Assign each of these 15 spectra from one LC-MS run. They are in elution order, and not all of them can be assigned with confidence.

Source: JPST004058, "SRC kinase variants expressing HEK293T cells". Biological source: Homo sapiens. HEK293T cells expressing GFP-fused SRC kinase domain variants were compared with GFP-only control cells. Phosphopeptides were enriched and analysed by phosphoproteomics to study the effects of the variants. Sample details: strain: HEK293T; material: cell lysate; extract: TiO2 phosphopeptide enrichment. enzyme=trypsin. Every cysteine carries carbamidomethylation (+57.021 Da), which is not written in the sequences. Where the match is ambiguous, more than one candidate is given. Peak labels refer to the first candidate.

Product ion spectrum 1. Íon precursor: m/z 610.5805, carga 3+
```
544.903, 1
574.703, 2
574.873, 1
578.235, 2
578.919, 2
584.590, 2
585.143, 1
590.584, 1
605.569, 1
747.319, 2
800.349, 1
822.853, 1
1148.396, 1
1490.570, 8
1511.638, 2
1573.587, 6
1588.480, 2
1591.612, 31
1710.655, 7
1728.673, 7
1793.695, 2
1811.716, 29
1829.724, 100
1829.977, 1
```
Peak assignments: 1148.40 [y9], 574.70 [y9²⁺], 1490.57 [y12 +GER], 1591.61 [y13 +T], 1728.67 [y14 +H], 1573.59 [y13-H2O], 1710.66 [y14-H2O], 1829.72 [p]
Assignment: THTGERPY(ph)ACANCGR
Confidence: fairly confident
Also possible: n/a
PTMs: phosphorylation on Y8
Share of listed intensity explained: 76%
Source protein: Zinc finger protein 316 (ZNF316, A6NFI3)
Location: 908-922
Protein's organism: Homo sapiens

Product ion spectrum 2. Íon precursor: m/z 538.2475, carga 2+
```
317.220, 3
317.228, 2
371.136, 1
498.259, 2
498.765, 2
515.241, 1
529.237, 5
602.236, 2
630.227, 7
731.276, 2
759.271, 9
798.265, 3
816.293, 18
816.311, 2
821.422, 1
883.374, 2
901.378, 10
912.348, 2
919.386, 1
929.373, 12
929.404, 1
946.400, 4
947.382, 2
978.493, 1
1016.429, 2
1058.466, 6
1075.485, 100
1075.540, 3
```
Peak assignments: 317.22 [y3 +GLK], 919.39 [y7], 630.23 [b4], 759.27 [b5 +E], 816.29 [b6 +G], 929.37 [b7 +L], 901.38 [y7-H2O], 371.14 [b5-H2O²⁺], 912.35 [b7-NH3], 602.24 [a4], 731.28 [a5], 529.24 [p-H2O²⁺], 1075.49 [p]
Assignment: RTY(ph)EEGLK
Confidence: confident
Also possible: n/a
PTMs: phosphorylation on Y3
Share of listed intensity explained: 83%
Source protein: Stress-induced-phosphoprotein 1 (STIP1, P31948)
Location: 93-100
Protein's organism: Homo sapiens

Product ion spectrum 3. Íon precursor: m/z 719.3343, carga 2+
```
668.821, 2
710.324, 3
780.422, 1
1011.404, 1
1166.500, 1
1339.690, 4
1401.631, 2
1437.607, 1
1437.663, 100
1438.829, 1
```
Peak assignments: 780.42 [y6], 1166.50 [b9], 710.32 [p-H2O²⁺], 1437.66 [p]
Assignment: VY(ph)TDVNTHRPR
Confidence: tentative
Also possible: VYT(ph)DVNTHRPR, doubtful

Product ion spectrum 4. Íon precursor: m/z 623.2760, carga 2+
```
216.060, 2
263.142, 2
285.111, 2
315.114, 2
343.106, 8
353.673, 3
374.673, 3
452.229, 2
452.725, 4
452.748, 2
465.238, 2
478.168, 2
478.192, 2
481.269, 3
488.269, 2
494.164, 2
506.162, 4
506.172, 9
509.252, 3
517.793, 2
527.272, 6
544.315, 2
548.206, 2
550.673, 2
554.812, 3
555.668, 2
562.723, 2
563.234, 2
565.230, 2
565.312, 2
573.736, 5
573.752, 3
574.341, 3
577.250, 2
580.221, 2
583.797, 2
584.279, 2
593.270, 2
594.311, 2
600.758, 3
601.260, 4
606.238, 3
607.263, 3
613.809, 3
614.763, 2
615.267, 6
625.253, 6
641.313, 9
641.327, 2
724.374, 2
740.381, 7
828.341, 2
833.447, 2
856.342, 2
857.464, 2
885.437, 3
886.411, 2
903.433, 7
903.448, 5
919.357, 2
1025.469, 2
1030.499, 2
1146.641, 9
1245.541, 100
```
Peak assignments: 527.27 [y4], 641.31 [y5 +N], 740.38 [y6 +V], 903.45 [y7 +Y], 452.23 [y7²⁺], 573.74 [y8²⁺ +Y(ph)], 343.11 [b2 +VY(ph)], 506.17 [b3 +Y], 856.34 [b6 +VNH], 509.25 [y4-H2O], 885.44 [y7-H2O], 886.41 [y7-NH3], 565.23 [y8-NH3²⁺], 315.11 [a2], 478.17 [a3], 614.76 [p-NH3²⁺], 1245.54 [p]
Assignment: VY(ph)YVNHNTR
Confidence: confident
Also possible: n/a
PTMs: phosphorylation on Y2
Share of listed intensity explained: 57%
Source protein: NEDD4-like E3 ubiquitin-protein ligase WWP2 (WWP2, O00308)
Location: 420-428
Protein's organism: Homo sapiens

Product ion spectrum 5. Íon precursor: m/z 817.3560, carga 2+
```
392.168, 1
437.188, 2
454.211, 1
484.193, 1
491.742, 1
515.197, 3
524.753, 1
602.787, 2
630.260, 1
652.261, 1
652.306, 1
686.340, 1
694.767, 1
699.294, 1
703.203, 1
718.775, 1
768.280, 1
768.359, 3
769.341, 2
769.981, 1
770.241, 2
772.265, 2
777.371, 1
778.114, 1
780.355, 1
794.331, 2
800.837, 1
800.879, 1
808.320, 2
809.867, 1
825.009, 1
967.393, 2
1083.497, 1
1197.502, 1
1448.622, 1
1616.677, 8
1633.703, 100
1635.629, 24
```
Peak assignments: 515.20 [y3 +PY(ph)R], 652.26 [y4 +H], 1083.50 [y8], 1197.50 [y9 +N], 1448.62 [y11 +NH], 437.19 [b4], 967.39 [y7-NH3], 484.19 [y7-NH3²⁺], 768.36 [p-H3PO4²⁺], 1633.70 [p]
Assignment: GQNHNVQGFHPY(ph)R
Confidence: fairly confident
Also possible: n/a
PTMs: phosphorylation on Y12
Share of listed intensity explained: 64%
Source protein: DAZ-associated protein 1 (DAZAP1, Q96EP5)
Location: 394-406
Protein's organism: Homo sapiens

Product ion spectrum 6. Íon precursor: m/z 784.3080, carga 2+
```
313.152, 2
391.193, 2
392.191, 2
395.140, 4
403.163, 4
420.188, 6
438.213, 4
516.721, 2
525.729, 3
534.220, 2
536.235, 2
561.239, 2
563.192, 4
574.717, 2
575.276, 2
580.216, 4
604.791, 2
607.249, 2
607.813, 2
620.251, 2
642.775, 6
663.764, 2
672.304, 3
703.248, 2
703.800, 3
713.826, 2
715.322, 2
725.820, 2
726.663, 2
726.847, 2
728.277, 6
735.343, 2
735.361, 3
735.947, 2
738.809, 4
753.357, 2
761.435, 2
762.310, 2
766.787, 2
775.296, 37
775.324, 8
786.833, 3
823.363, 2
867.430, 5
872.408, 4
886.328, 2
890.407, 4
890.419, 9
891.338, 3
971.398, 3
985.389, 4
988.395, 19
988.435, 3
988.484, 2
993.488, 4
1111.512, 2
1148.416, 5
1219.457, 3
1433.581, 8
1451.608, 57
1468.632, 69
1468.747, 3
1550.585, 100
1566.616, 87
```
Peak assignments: 728.28 [y5], 891.34 [y6 +Y], 988.40 [y7 +P], 1148.42 [y8 +C], 574.72 [y8²⁺], 1219.46 [y9 +A], 420.19 [b4], 580.22 [b5 +C], 890.42 [y7-H3PO4], 525.73 [y8-H3PO4²⁺], 561.24 [y9-H3PO4²⁺], 642.78 [y10-H3PO4²⁺], 403.16 [b4-NH3], 563.19 [b5-NH3], 985.39 [b8-H2O], 392.19 [a4], 775.30 [p-H2O²⁺], 395.14 [internal-YAC]
Assignment: QGYACPYYHNS(ph)K
Confidence: confident
Also possible: n/a
PTMs: phosphorylation on S11
Share of listed intensity explained: 22%
Source protein: RING finger protein unkempt homolog (UNK, Q9C0B0)
Location: 230-241
Protein's organism: Homo sapiens

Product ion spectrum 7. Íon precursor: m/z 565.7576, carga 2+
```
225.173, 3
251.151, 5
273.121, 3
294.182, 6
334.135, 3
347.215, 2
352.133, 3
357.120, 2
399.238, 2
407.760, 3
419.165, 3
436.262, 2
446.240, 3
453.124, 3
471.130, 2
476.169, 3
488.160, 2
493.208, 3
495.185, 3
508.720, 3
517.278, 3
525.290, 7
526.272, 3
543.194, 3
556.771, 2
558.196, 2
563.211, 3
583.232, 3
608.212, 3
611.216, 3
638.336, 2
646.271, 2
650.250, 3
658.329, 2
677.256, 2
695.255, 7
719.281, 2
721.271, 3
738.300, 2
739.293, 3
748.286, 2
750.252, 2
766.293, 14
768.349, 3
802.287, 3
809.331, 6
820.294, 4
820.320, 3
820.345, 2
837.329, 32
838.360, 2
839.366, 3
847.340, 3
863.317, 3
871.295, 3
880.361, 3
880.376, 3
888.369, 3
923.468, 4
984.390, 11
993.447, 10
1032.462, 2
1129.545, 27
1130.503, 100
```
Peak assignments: 294.18 [y2 +FK], 436.26 [y4 +AA], 880.36 [y7 +Y(ph)NS], 993.45 [y8 +L], 251.15 [b2 +HL], 608.21 [b4 +Y(ph)N], 695.26 [b5 +S], 766.29 [b6 +A], 837.33 [b7 +A], 419.17 [b7²⁺], 984.39 [b8 +F], 476.17 [b3-H2O], 677.26 [b5-H2O], 748.29 [b6-H2O], 820.29 [b7-NH3], 738.30 [a6], 809.33 [a7], 1130.50 [p], 273.12 [internal-NSA], 558.20 [internal-LY(ph)NS]
Assignment: HLY(ph)NSAAFK
Confidence: confident
Also possible: n/a
PTMs: phosphorylation on Y3
Share of listed intensity explained: 60%
Source protein: Interferon-related developmental regulator 1 (IFRD1, O00458)
Location: 423-431
Protein's organism: Homo sapiens

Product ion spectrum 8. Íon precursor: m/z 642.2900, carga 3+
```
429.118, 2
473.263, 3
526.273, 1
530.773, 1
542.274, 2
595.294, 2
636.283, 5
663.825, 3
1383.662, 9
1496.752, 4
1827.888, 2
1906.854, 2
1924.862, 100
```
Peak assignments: 473.26 [y8²⁺], 530.77 [y9²⁺ +D], 595.29 [y10²⁺ +E], 663.83 [y11²⁺ +H], 1383.66 [y12 +G], 1496.75 [y13 +L], 542.27 [y14³⁺ +Q], 429.12 [b3 +Y(ph)GQ], 526.27 [y4-NH3], 636.28 [p-H2O³⁺], 1924.86 [p]
Assignment: Y(ph)GQLGHEDTTSLDRPR
Confidence: fairly confident
Also possible: n/a
PTMs: phosphorylation on Y1
Share of listed intensity explained: 97%
Source protein: RCC1 domain-containing protein 1 (RCCD1, A6NED2)
Location: 329-344
Protein's organism: Homo sapiens

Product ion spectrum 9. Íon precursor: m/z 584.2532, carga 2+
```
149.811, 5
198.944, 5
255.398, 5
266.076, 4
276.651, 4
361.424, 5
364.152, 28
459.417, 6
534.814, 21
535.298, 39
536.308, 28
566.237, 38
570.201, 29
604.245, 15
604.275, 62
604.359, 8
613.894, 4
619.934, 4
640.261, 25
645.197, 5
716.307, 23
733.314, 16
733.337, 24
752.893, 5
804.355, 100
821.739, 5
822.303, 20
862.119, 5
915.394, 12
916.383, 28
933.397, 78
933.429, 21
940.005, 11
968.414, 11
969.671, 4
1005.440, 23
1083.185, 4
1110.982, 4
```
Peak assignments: 604.28 [y4], 733.31 [y5 +E], 804.36 [y6 +A], 933.40 [y7 +E], 364.15 [b3 +YAE], 915.39 [y7-H2O]
Assignment: YAEAETLY(ph)K
Confidence: confident
Also possible: n/a
PTMs: phosphorylation on Y8
Share of listed intensity explained: 40%
Source protein: Kinesin light chain 4 (KLC4, Q9NSK0)
Location: 395-403
Protein's organism: Homo sapiens

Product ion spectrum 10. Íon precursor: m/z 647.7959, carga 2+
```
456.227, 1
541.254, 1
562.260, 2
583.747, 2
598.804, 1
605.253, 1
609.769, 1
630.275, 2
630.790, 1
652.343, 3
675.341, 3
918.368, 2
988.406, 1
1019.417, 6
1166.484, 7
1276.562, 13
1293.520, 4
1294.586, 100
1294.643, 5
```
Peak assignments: 562.26 [y5], 675.34 [y6 +L], 918.37 [y7 +Y(ph)], 1019.42 [y8 +T], 1166.48 [y9 +F], 583.75 [y9²⁺], 598.80 [p-H3PO4²⁺], 1294.59 [p]
Assignment: KFTY(ph)LGSQDR
Confidence: confident
Also possible: n/a
PTMs: phosphorylation on Y4
Share of listed intensity explained: 78%
Source protein: Zinc finger CCCH-type antiviral protein 1 (ZC3HAV1, Q7Z2W4)
Location: 296-305
Protein's organism: Homo sapiens

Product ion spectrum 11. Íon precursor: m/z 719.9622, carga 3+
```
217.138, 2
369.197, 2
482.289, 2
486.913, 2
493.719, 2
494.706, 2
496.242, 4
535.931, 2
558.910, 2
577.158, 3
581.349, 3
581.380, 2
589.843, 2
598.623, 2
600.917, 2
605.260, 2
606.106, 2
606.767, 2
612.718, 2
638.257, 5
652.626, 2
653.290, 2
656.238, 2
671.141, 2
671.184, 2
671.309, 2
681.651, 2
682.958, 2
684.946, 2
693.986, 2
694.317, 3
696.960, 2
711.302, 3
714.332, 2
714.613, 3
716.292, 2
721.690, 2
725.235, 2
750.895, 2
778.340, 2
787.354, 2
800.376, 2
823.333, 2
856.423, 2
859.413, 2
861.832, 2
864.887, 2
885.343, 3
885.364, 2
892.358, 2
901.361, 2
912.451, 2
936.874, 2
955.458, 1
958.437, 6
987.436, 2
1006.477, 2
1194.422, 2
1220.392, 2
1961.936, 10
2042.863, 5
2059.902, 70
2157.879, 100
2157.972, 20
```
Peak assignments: 369.20 [y3 +GHR], 482.29 [y4 +I], 581.35 [y5 +V], 2042.86 [y16], 725.24 [b11²⁺], 778.34 [y13-H3PO4²⁺], 892.36 [y14-NH3²⁺], 711.30 [b6-H3PO4]
Assignment: DLEFS(ph)HS(ph)DSRDQVIGHR
Confidence: tentative
Also possible: DLEFS(ph)HSDS(ph)RDQVIGHR, doubtful; DLEFSHS(ph)DS(ph)RDQVIGHR, doubtful
Source protein: SURP and G-patch domain-containing protein 2 (SUGP2, Q8IX01)
Location: 110-126
Protein's organism: Homo sapiens

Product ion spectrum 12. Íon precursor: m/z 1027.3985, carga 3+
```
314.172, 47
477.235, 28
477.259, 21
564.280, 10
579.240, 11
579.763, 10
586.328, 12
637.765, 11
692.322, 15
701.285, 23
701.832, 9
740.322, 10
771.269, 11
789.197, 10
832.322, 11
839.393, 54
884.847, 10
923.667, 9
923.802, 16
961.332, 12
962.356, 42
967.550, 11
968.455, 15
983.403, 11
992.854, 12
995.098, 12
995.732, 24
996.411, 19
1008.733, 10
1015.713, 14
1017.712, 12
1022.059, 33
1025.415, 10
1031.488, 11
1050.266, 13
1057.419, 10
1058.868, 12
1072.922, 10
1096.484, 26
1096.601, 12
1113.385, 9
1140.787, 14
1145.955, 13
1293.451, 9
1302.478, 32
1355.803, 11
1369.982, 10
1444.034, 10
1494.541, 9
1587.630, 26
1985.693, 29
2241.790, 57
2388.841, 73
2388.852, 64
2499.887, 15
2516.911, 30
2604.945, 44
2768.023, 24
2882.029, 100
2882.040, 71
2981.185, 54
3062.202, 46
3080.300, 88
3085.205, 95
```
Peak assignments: 701.29 [y12²⁺], 1587.63 [y14 +AD], 992.85 [y17²⁺ +S(ph)DD], 2241.79 [y19 +QE], 2388.85 [y20 +F], 2516.91 [y21 +Q], 1302.48 [y22²⁺ +S], 2882.04 [y24 +DY], 314.17 [b3 +VVD], 477.24 [b4 +Y], 692.32 [b6 +SQ], 839.39 [b7 +F], 1096.48 [b9 +QE], 1145.96 [y20-H3PO4²⁺], 2499.89 [y21-NH3]
Assignment: VVDYSQFQES(ph)DDADEDY(ph)GRDSGPPTK
Confidence: leaning
Also possible: VVDYSQFQES(ph)DDADEDYGRDS(ph)GPPTK, doubtful
Source protein: Nuclear ubiquitous casein and cyclin-dependent kinase substrate 1 (NUCKS1, Q9H1E3)
Location: 10-35
Protein's organism: Homo sapiens

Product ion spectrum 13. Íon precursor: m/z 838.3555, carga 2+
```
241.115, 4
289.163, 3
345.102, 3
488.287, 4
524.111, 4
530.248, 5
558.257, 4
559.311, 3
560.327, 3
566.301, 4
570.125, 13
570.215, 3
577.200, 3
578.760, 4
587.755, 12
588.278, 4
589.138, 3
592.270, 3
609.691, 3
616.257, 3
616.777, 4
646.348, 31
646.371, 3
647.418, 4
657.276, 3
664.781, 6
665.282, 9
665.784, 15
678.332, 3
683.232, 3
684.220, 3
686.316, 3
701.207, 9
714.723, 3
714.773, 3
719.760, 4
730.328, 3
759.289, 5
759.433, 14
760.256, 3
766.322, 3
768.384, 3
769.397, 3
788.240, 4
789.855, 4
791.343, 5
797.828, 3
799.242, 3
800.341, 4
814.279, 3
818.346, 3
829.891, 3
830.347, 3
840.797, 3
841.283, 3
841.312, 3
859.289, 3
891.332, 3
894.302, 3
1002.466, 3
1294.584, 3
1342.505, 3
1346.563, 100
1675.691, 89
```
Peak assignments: 289.16 [y2 +NR], 686.32 [y5 +EHM], 800.34 [y6 +N], 1342.51 [y10], 577.20 [b4], 1675.69 [p]
Assignment: YGIY(ph)AVENEHMNR
Confidence: fairly confident
Also possible: n/a
PTMs: phosphorylation on Y4
Share of listed intensity explained: 22%
Source protein: Vesicle transport through interaction with t-SNAREs homolog 1B (VTI1B, Q9UEU0)
Location: 112-124
Protein's organism: Homo sapiens

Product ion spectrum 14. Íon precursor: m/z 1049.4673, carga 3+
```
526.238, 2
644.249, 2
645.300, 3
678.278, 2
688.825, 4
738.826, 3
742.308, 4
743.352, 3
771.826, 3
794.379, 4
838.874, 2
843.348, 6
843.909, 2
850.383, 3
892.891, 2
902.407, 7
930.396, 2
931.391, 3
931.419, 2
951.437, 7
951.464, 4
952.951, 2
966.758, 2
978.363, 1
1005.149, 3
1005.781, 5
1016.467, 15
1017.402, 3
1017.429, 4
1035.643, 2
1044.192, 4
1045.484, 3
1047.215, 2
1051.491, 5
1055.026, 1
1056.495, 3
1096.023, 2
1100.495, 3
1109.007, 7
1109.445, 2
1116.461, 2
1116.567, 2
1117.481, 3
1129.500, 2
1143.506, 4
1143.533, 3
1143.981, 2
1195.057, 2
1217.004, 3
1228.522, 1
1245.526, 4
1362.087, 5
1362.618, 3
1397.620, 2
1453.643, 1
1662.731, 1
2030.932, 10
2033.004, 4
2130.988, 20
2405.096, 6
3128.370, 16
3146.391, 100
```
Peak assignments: 742.31 [y6], 843.35 [y7 +T], 930.40 [y8 +S], 1017.40 [y9 +S], 1116.46 [y10 +V], 1245.53 [y11 +E], 1217.00 [y23²⁺], 1129.50 [b10], 743.35 [b14²⁺], 951.44 [b18²⁺], 2030.93 [b19 +E], 1109.01 [b21²⁺ +VS], 2405.10 [b23 +ST], 1228.52 [y11-NH3], 771.83 [y14-H2O²⁺], 1143.98 [y22-H2O²⁺], 1397.62 [b13-NH3], 892.89 [b17-H2O²⁺], 1056.50 [b20-H2O²⁺], 1100.50 [b21-NH3²⁺], 1143.53 [b22-H2O²⁺], 3146.39 [p]
Assignment: ERTDVIQGDDVADATSEVEVSSTSETT(ph)PK
Confidence: tentative
Also possible: ERTDVIQGDDVADATSEVEVSSTS(ph)ETTPK, doubtful; ERTDVIQGDDVADATSEVEVSSTSET(ph)TPK, doubtful
Source protein: E3 SUMO-protein ligase RanBP2 (RANBP2, P49792)
Location: 2478-2506
Protein's organism: Homo sapiens

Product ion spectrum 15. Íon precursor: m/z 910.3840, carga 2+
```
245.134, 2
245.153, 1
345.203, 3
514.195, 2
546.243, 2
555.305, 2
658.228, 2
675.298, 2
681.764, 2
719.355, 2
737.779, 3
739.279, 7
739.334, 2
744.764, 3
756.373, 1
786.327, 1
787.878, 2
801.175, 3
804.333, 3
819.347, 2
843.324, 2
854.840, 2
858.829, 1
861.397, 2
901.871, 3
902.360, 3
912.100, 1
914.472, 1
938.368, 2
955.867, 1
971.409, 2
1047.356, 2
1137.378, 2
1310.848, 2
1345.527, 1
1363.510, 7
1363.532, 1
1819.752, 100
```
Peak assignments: 546.24 [y3 +Y(ph)RK], 675.30 [y4 +E], 804.33 [y5 +E], 1047.36 [y6 +Y(ph)], 681.76 [y9²⁺ +PFA], 245.13 [b2 +LM], 555.31 [b5 +VNP], 786.33 [y5-H2O], 756.37 [b7-NH3], 861.40 [p-H3PO4²⁺], 901.87 [p-NH3²⁺], 1819.75 [p]
Assignment: LMVNPFAY(ph)EEY(ph)RK
Confidence: fairly confident
Also possible: n/a
PTMs: phosphorylation on Y8 and phosphorylation on Y11
Share of listed intensity explained: 67%
Source protein: Nucleolar protein 10 (NOL10, Q9BSC4)
Location: 414-426
Protein's organism: Homo sapiens